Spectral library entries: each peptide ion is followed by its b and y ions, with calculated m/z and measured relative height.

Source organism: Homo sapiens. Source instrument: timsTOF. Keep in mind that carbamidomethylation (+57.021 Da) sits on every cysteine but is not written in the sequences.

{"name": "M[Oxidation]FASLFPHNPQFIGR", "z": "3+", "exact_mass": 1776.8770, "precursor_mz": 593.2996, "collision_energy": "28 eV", "ions": [[295.111,468,"b2"],[366.148,743,"b3"],[453.180,284,"b4"],[484.757,1000,"y8^2+"],[492.293,413,"y4"],[531.247,890,"b9^2+"],[533.283,532,"y9^2+"],[663.359,890,"y11^2+"],[706.875,266,"y12^2+"],[717.404,973,"y6"],[742.394,908,"y13^2+"],[815.928,816,"y14^2+"],[831.447,330,"y7"],[968.506,239,"y8"],[1065.559,193,"y9"]]}

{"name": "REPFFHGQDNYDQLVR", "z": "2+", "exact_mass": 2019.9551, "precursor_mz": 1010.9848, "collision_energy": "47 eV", "ions": [[515.330,846,"y4"],[814.399,1000,"b6"],[907.463,635,"y7"],[1344.629,596,"y11"],[1506.640,289,"b12"]]}

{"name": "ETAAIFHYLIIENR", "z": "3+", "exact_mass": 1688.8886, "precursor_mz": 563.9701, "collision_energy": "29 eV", "ions": [[289.162,565,"y2"],[418.204,634,"y3"],[529.293,731,"y8^2+"],[531.289,517,"y4"],[602.827,1000,"y9^2+"],[633.324,200,"b6"],[644.373,572,"y5"],[659.369,448,"y10^2+"],[694.888,455,"y11^2+"],[730.406,876,"y12^2+"],[757.457,393,"y6"],[920.520,510,"y7"],[1057.579,214,"y8"],[1204.647,172,"y9"]]}

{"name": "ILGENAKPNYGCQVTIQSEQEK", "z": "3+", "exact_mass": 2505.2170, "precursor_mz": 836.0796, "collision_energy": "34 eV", "ions": [[284.197,534,"b3"],[413.239,305,"b4"],[481.743,557,"y8^2+"],[595.307,695,"y10^2+"],[598.320,412,"b6"],[620.289,672,"y5"],[675.322,595,"y11^2+"],[703.833,588,"y12^2+"],[723.346,519,"b13^2+"],[726.414,664,"b7"],[748.347,412,"y6"],[772.880,573,"b14^2+"],[785.364,527,"y13^2+"],[861.431,489,"y7"],[879.946,695,"b16^2+"],[890.912,344,"y15^2+"],[937.510,229,"b9"],[943.975,603,"b17^2+"],[962.479,405,"y8"],[990.478,649,"y17^2+"],[1047.500,153,"y18^2+"],[1052.012,366,"b19^2+"],[1061.547,473,"y9"],[1100.573,145,"b10"],[1140.532,1000,"y20^2+"]]}

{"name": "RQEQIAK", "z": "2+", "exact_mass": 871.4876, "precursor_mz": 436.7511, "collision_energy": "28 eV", "ions": [[218.150,59,"y2"],[285.167,113,"b2"],[331.234,85,"y3"],[414.210,203,"b3"],[459.293,38,"y4"],[542.268,1000,"b4"],[588.335,32,"y5"],[655.352,478,"b5"],[716.394,47,"y6"],[726.389,307,"b6"]]}

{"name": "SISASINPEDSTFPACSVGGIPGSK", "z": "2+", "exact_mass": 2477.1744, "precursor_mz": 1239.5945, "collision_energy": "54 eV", "ions": [[388.219,367,"y4"],[559.309,1000,"b6"],[673.352,169,"b7"],[714.414,295,"y8"],[1129.567,367,"y12"]]}

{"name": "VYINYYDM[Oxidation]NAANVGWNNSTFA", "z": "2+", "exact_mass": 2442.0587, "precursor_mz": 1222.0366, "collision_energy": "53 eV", "ions": [[263.139,1000,"b2"],[425.203,814,"y4"],[653.289,271,"y6"],[653.329,800,"b5"],[839.368,486,"y7"],[896.390,557,"y8"],[931.420,843,"b7"],[995.458,700,"y9"],[1109.501,971,"y10"],[1180.538,571,"y11"],[1192.498,286,"b9"],[1263.535,386,"b10"]]}

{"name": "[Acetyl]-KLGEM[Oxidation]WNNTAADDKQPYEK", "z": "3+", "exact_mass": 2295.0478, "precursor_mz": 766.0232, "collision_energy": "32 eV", "ions": [[454.230,604,"y7^2+"],[536.271,1000,"y4"],[582.780,846,"y10^2+"],[664.330,99,"y5"],[917.419,461,"b7"],[1022.479,604,"y8"],[1093.516,1000,"y9"],[1164.553,374,"y10"],[1379.644,549,"y12"]]}

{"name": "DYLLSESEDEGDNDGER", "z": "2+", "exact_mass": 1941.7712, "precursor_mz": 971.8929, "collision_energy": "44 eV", "ions": [[279.098,438,"b2"],[392.182,1000,"b3"],[505.266,257,"b4"],[590.253,605,"y5"],[592.298,352,"b5"],[721.340,357,"b6"],[762.301,381,"y7"],[1135.413,205,"y10"],[1351.488,348,"y12"]]}

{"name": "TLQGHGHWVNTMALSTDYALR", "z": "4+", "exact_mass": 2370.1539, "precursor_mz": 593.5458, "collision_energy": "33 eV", "ions": [[288.203,632,"y2"],[359.240,449,"y3"],[413.209,232,"y7^2+"],[459.222,541,"b8^2+"],[505.269,422,"y9^2+"],[522.303,875,"y4"],[537.278,335,"b5"],[565.778,660,"b10^2+"],[594.299,1000,"b6"],[616.302,330,"b11^2+"],[637.330,351,"y5"],[678.335,195,"y12^2+"],[681.822,768,"b12^2+"],[717.341,935,"b13^2+"],[731.358,211,"b7"],[738.378,395,"y6"],[825.410,654,"y7"],[917.438,297,"b8"],[1009.531,130,"y9"],[1016.506,470,"b9"],[1130.549,319,"b10"]]}

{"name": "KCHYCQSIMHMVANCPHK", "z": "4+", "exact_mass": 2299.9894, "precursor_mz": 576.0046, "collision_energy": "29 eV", "ions": [[375.147,874,"b5^2+"],[539.234,975,"b8^2+"],[541.255,734,"y4"],[589.255,709,"b4"],[604.754,671,"b9^2+"],[655.298,772,"y5"],[712.833,759,"y12^2+"],[726.335,1000,"y6"],[825.404,607,"y7"],[856.878,747,"y14^2+"],[964.376,519,"b7"]]}

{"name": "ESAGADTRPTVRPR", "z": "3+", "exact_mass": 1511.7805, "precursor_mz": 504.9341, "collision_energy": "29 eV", "ions": [[272.172,159,"y2"],[288.119,197,"b3"],[345.140,329,"b4"],[363.224,332,"y6^2+"],[441.275,132,"y7^2+"],[443.207,216,"b9^2+"],[491.799,562,"y8^2+"],[527.341,94,"y4"],[531.205,127,"b6"],[549.312,272,"y9^2+"],[584.831,262,"y10^2+"],[613.342,668,"y11^2+"],[648.860,1000,"y12^2+"],[669.842,308,"b13^2+"],[692.376,635,"y13^2+"],[725.442,180,"y6"]]}

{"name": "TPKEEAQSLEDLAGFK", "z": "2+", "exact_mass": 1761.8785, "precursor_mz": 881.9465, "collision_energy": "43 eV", "ions": [[327.203,742,"b3"],[535.324,546,"y5"],[585.288,969,"b5"],[656.325,93,"b6"],[779.393,1000,"y7"],[784.384,619,"b7"],[892.477,402,"y8"],[979.509,361,"y9"],[1178.605,237,"y11"],[1307.648,217,"y12"],[1436.690,124,"y13"]]}

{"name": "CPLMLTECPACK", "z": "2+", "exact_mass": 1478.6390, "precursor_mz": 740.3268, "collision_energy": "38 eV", "ions": [[371.175,746,"b3"],[475.233,491,"y4"],[502.215,91,"b4"],[615.299,918,"b5"],[635.264,1000,"y5"],[716.347,591,"b6"],[764.307,482,"y6"],[865.354,573,"y7"],[978.438,446,"y8"],[1005.420,273,"b8"],[1109.479,391,"y9"]]}